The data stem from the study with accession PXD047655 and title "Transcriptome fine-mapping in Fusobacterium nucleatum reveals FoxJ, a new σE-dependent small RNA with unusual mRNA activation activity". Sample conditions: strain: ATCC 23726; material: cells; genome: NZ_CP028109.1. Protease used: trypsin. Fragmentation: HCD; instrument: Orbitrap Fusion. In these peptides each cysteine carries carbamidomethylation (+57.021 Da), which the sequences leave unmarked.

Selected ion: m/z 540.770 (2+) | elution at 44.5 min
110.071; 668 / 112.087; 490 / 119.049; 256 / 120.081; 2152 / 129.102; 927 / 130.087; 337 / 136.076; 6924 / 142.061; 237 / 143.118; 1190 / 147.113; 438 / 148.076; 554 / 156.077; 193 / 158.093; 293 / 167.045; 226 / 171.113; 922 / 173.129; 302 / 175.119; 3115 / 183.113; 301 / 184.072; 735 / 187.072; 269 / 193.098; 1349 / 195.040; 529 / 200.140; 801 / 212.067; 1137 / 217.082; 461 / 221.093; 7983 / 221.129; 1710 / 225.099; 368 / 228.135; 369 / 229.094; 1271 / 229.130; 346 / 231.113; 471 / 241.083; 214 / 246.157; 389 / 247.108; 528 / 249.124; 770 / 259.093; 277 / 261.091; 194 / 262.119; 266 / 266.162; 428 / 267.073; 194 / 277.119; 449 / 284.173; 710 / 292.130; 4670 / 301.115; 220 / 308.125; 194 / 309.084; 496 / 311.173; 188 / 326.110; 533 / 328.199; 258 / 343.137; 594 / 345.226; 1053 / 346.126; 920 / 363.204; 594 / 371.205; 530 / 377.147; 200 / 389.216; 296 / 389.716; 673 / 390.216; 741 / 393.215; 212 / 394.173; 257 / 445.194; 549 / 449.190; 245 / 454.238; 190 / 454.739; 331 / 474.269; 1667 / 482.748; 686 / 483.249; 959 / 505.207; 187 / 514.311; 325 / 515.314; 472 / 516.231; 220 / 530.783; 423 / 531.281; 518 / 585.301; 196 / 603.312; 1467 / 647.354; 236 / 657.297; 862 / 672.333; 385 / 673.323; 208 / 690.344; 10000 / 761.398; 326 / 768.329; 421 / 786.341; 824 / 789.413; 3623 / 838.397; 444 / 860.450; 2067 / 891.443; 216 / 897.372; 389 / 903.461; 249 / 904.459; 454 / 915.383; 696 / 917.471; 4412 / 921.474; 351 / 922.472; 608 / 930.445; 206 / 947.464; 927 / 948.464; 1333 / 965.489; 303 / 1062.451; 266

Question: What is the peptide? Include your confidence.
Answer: YGAVSEEVAR [very strong, 99%]

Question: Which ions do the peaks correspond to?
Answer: R-NH3 immonium (112.087) | Y immonium (136.076) | internal AV-CO (143.118) | y1-NH3 (158.093) | internal AV (171.113) | y1 (175.119) | a2 (193.098) | internal SE (217.082) | b2 (221.093) | internal GAV (228.135) | y2-NH3 (229.130) | internal EE-H2O (241.083) | y2 (246.157) | internal EE (259.093) | b3 (292.130) | y3-NH3 (328.199) | y3 (345.226) | internal SEE (346.126) | internal VSEE (445.194) | y4 (474.269) | y5-H2O (585.301) | y5 (603.312) | y6-H2O (672.333) | y6-NH3 (673.323) | y6 (690.344) | y7 (789.413) | y8 (860.450) | y9 (917.471)

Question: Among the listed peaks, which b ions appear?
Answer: b2 and b3.

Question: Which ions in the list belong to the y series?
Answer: y1, y2, y3, y4, y5, y6, y7, y8 and y9.

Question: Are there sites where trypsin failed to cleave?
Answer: It has none.